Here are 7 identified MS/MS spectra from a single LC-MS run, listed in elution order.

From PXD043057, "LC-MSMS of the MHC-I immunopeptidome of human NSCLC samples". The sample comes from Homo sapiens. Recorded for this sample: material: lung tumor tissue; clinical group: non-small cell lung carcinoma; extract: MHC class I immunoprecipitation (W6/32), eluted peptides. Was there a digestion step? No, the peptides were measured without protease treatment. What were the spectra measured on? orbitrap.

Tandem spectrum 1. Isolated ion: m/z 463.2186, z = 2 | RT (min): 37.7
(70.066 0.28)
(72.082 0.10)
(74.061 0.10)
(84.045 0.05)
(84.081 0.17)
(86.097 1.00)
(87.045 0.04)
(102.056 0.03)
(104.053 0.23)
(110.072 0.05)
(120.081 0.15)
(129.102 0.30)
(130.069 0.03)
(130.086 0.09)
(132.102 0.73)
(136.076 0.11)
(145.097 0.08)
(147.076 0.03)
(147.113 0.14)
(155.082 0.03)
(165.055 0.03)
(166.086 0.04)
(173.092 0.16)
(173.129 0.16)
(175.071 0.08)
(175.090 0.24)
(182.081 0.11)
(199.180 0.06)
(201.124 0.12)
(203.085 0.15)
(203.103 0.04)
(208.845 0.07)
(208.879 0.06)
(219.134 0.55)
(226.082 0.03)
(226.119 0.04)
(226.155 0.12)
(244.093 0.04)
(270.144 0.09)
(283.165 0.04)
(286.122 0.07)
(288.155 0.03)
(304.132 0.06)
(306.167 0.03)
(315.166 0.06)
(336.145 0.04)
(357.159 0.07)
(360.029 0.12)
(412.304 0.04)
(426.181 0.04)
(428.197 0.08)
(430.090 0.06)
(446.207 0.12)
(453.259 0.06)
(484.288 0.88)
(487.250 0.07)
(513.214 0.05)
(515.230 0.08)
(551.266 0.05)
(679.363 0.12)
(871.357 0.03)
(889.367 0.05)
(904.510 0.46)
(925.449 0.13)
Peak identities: {"74.061": "immonium T", "86.097": "immonium L/I", "104.053": "immonium M", "132.102": "y1", "145.097": "internal AT-28", "147.076": "internal SS-28", "155.082": "internal AT-18", "173.092": "internal AT", "175.071": "internal SS", "175.090": "a2", "201.124": "y2-18", "203.085": "b2", "219.134": "y2", "286.122": "b3-18", "288.155": "y3-18", "304.132": "b3", "306.167": "y3", "315.166": "internal ATAA", "357.159": "b4-18", "428.197": "b5-18", "446.207": "b5", "515.230": "b6-18", "551.266": "y6"}
Candidate: MATAASSSSL
Reliability: confident, 99%
Modified residues: none
Molecular formula: C36H64N10O16S
Monoisotopic mass: 924.4222 Da
Bond coverage: 7 of 9
Order taken from the database: M1-A2

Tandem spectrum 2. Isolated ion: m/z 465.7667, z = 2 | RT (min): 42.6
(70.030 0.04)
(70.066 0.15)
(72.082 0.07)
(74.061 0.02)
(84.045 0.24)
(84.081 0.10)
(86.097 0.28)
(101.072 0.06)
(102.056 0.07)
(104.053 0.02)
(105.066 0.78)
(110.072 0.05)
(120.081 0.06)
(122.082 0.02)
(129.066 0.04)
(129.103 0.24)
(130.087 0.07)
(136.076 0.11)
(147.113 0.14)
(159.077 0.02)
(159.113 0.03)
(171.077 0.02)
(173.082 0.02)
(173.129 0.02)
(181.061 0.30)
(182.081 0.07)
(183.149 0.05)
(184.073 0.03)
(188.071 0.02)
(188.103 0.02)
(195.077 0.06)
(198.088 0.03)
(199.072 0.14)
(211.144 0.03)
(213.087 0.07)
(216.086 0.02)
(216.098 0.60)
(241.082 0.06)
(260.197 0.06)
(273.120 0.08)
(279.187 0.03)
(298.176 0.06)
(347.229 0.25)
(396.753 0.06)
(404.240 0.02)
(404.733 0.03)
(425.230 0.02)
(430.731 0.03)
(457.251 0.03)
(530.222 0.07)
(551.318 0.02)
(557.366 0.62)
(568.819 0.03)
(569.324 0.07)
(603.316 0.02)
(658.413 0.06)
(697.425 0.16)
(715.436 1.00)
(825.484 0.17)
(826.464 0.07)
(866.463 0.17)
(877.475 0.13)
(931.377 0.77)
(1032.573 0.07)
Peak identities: {"70.066": "immonium P", "74.061": "immonium T", "84.045": "immonium Q-17", "84.081": "immonium K-17", "86.097": "immonium L/I", "101.072": "immonium Q", "129.103": "y1-18", "130.087": "y1-17", "147.113": "y1", "159.077": "internal GT", "183.149": "internal PI-28", "188.103": "a2", "198.088": "b2-18", "199.072": "b2-17", "211.144": "internal PI", "216.098": "b2", "260.197": "y2", "273.120": "b3", "279.187": "y5^2+", "298.176": "internal PIS", "347.229": "y3", "457.251": "parent-17^2+", "557.366": "y5", "658.413": "y6", "697.425": "y7-18", "715.436": "y7", "825.484": "y8-18", "826.464": "y8-17"}
Candidate: SQGTPISLK
Reliability: confident, 99%
Modified residues: none
Molecular formula: C40H71N11O14
Monoisotopic mass: 929.5182 Da
Bond coverage: 6 of 8
Protein match: Chromatin assembly factor 1 subunit A (CHAF1A, Q13111)
Protein positions: 862-870
Order taken from the database: S1-Q2, P5-I6

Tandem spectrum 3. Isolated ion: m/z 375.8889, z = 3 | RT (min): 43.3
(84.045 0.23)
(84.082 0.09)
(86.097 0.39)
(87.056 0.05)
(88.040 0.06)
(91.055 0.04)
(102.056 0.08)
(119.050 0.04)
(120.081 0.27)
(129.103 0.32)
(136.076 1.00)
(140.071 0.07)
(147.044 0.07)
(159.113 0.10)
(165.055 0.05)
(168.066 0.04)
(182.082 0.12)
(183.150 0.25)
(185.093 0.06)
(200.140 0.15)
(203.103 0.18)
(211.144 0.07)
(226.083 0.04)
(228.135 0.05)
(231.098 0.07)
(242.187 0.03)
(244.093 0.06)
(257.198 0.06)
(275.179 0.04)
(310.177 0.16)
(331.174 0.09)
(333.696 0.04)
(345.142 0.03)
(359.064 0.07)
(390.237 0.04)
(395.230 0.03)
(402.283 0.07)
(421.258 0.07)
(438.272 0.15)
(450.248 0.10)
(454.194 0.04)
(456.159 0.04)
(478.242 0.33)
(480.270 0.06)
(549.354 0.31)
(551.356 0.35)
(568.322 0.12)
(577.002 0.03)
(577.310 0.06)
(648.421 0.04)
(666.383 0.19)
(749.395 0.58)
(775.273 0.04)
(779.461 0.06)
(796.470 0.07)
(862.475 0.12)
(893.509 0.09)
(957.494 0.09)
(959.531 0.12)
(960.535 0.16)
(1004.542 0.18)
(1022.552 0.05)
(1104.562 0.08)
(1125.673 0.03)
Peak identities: {"84.082": "immonium K-17", "120.081": "immonium F", "129.103": "y1-18", "275.179": "y4^2+", "331.174": "b3", "402.283": "y3", "450.248": "a4", "478.242": "b4", "549.354": "y4", "577.310": "b5", "648.421": "y5"}
Candidate: RSSFVFVRK
Reliability: confident, 99%
Modified residues: none
Molecular formula: C52H84N16O12
Monoisotopic mass: 1124.6455 Da
Bond coverage: 4 of 8
Protein match: E3 ubiquitin-protein ligase HECTD1 (HECTD1, Q9ULT8)
Protein positions: 1048-1056
Order taken from the database: R1-S3, V7-K9
Probable co-eluting peptide: TENIDIKKY [z=3] - y1 182.082, b2 231.098, y2 310.177, b3 345.142, y3 438.272, y4 551.356, y5 666.383, y7 893.509, y8 1022.552

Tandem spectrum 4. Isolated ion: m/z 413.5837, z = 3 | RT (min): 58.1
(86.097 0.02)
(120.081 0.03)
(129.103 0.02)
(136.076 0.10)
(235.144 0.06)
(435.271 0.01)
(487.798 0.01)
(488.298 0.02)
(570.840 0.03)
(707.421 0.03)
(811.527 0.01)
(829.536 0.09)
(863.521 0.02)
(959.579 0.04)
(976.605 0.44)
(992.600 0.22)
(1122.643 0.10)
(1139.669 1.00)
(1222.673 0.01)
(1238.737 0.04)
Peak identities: {"86.097": "immonium L/I", "120.081": "immonium F", "136.076": "immonium Y", "235.144": "a2", "435.271": "y3", "707.421": "y6", "863.521": "y7", "959.579": "y8-17", "976.605": "y8", "1122.643": "y9-17", "1139.669": "y9", "1238.737": "parent"}
Candidate: VYIRGSKIRF
Reliability: confident, 99%
Modified residues: none
Molecular formula: C58H95N17O13
Monoisotopic mass: 1237.7295 Da
Bond coverage: 5 of 9
Protein match: Small nuclear ribonucleoprotein Sm D3 (SNRPD3, P62318)
Protein positions: 61-70
Order taken from the database: G5-K7, I8-F10

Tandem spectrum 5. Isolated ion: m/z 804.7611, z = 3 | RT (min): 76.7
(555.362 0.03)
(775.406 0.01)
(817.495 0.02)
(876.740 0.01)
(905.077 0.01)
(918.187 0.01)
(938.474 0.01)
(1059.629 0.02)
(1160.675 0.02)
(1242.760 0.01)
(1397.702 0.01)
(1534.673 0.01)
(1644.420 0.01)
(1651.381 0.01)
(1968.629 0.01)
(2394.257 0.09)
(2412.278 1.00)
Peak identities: {"555.362": "y5", "775.406": "b6", "817.495": "y7", "938.474": "b7", "1059.629": "y10", "1160.675": "y11", "2412.278": "parent"}
Candidate: ERINVYYNEATGGKYVPRAVL
Reliability: fairly confident, 90%
Modified residues: none
Molecular formula: C109H170N30O32
Monoisotopic mass: 2411.2597 Da
Bond coverage: 6 of 20
Protein match: Tubulin beta-4B chain (TUBB4B, P68371)
Protein positions: 45-65
Order taken from the database: E1-Y6, N8-A10, G12-K14, Y15-V16, P17-L21

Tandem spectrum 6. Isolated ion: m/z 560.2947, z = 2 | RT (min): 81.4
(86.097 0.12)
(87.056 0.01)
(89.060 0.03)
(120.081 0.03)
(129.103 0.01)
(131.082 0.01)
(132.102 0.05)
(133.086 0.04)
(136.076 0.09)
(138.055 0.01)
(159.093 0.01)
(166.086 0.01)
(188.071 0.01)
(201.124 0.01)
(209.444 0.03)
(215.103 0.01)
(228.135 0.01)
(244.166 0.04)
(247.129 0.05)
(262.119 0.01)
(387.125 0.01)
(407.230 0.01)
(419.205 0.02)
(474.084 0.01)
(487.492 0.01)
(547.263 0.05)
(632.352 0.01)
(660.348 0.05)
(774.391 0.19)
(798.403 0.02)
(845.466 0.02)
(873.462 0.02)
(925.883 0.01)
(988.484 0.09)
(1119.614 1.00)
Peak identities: {"86.097": "immonium L/I", "87.056": "immonium N", "120.081": "immonium F", "132.102": "y1", "247.129": "y2", "419.205": "b3", "547.263": "b5", "632.352": "a6", "660.348": "b6", "774.391": "b7", "798.403": "y8-18", "845.466": "a8", "873.462": "b8", "988.484": "b9"}
Candidate: RFDGALNVDL
Reliability: confident, 98%
Modified residues: none
Molecular formula: C49H78N14O16
Monoisotopic mass: 1118.5720 Da
Bond coverage: 6 of 9
Order taken from the database: R1-D3, G4-A5

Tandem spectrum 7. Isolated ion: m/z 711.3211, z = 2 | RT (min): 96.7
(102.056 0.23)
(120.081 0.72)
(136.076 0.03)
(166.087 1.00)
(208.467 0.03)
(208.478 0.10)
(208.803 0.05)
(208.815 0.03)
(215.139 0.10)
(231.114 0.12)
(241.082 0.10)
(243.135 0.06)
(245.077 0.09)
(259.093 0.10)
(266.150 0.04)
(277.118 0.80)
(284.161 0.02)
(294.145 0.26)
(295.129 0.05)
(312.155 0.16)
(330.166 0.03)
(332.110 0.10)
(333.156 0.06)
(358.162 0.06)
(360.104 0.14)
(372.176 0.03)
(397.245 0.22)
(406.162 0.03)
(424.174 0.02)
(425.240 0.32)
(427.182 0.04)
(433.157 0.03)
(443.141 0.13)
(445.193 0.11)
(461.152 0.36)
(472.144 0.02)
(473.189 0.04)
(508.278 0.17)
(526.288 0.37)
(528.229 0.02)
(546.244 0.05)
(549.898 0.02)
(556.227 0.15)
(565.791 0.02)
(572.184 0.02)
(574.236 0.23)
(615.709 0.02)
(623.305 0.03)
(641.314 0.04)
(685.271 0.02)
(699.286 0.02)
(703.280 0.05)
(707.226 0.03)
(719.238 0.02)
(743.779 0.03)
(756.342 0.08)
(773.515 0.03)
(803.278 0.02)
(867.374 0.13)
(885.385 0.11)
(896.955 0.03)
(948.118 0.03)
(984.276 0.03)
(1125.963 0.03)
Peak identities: {"102.056": "immonium E", "120.081": "immonium F", "166.087": "y1", "215.139": "internal LT", "241.082": "internal EE-18", "243.135": "internal EI", "245.077": "internal DE", "259.093": "internal EE", "277.118": "y2-18", "284.161": "a3", "294.145": "b3-18", "295.129": "y2", "312.155": "b3", "330.166": "internal LTD", "332.110": "internal TDD", "358.162": "internal DEI", "360.104": "internal DDE", "372.176": "internal EIE", "397.245": "a4", "406.162": "y3-18", "424.174": "y3", "425.240": "b4", "445.193": "internal LTDD", "461.152": "internal TDDE", "473.189": "internal DDEI", "508.278": "b5-18", "526.288": "b5", "623.305": "b6-18", "641.314": "b6", "756.342": "b7", "867.374": "b8-18", "885.385": "b8"}
Candidate: [-17.0265]-QTVLTDDEIEEF
Reliability: confident, 99%
Modified residues: cyclisation to pyroglutamate on the N-terminus
Molecular formula: C62H92N12O26
Monoisotopic mass: 1420.6246 Da
Bond coverage: 9 of 11
Protein match: Adipocyte enhancer-binding protein 1 (AEBP1, Q8IUX7)
Protein positions: 26-37
Order taken from the database: Q1-V3